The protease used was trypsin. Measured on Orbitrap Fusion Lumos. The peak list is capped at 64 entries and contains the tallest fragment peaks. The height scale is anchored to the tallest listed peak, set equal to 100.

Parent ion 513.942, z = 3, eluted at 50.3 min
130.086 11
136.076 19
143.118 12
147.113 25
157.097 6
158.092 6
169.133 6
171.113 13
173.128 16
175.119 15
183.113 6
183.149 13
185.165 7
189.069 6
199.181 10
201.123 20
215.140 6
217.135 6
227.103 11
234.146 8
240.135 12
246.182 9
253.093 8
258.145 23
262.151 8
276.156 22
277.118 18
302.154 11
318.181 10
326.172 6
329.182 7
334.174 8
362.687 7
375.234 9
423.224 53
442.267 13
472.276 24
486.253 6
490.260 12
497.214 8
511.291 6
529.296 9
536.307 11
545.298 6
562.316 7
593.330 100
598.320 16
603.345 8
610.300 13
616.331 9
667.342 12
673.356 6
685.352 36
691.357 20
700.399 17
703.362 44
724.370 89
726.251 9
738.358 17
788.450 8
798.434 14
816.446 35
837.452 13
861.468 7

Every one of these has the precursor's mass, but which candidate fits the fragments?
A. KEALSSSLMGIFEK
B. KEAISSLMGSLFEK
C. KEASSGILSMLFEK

A, namely KEALSSSLMGIFEK. Count the b and y ions that match: 15 for A, 9 for B and 9 for C.

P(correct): 99%
Fragment assignments: 593.330 -> y5, 724.370 -> y6, 423.224 -> y3, 703.362 -> b7, 685.352 -> b7-18, 816.446 -> b8, 147.113 -> y1, 258.145 -> b2, 276.156 -> y2, 201.123 -> int LS, 277.118 -> int FE, 173.128 -> int LS-28, 598.320 -> b6-18, 798.434 -> b8-18, 171.113 -> int GI, 442.267 -> b4, 837.452 -> y7, 143.118 -> int GI-28, 240.135 -> b2-18, 302.154 -> int LMG, 130.086 -> y1-17, 536.307 -> y4, 318.181 -> int GIF, 616.331 -> b6, 529.296 -> b5, 788.450 -> a8, 329.182 -> b3, 362.687 -> y6^2, 511.291 -> b5-18, 189.069 -> int MG, 183.113 -> int LS-18